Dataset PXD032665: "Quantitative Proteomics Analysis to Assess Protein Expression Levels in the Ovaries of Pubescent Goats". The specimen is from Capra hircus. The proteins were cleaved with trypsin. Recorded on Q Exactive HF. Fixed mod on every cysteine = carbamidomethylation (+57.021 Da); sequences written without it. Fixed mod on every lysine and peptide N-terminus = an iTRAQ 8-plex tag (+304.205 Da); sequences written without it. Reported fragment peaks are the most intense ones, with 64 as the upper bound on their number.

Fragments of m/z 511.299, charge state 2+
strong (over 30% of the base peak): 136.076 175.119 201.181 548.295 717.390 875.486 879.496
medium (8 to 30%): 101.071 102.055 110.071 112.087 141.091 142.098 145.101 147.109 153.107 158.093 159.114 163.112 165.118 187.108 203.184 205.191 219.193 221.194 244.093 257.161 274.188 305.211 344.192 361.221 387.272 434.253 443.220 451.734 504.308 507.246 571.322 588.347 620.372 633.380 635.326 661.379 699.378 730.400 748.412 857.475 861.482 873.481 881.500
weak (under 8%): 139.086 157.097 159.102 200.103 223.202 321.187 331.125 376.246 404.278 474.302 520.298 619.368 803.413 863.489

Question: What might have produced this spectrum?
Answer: ADGSLVR (90%)

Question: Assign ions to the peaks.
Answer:
mz,ion
112.087,imm(R-NH3)
158.093,y1-NH3+
175.119,y1+
257.161,y2-NH3+
274.188,y2+
305.211,whole tag
376.246,b1+
387.272,y3+
474.302,y4+
520.298,a3+
548.295,b3+
635.326,b4+
730.400,b5-H2O+
748.412,b5+